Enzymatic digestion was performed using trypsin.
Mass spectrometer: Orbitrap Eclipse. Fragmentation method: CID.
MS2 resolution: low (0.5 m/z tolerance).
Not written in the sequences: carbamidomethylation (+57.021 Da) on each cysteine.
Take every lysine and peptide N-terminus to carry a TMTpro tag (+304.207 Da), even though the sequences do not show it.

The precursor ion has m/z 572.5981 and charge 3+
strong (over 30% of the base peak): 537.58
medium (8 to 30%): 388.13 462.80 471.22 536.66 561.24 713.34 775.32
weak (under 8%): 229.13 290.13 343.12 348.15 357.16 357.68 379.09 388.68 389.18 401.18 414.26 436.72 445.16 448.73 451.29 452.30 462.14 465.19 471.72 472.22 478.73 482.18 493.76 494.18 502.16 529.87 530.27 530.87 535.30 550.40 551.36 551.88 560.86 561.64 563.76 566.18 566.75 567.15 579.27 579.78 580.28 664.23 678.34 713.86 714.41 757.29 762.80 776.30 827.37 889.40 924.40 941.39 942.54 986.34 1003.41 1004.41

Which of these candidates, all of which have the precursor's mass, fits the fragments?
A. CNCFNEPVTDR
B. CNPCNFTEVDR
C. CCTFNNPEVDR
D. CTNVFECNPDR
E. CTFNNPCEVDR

Selected: E, CTFNNPCEVDR.

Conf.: confident
Annotation:
ion	m/z
y6+	775.32
y6++	388.13
b5++	471.22
b3+	713.34
y6+ isotope	776.30
y8++	502.16
b5+	941.39
y7++	445.16
y8+	1003.41
b2+	566.18
b4+	827.37
y7+	889.40
b5-NH3+	924.40
b9++	713.86
y2+	290.13
y8+ isotope	1004.41
b5+ isotope	942.54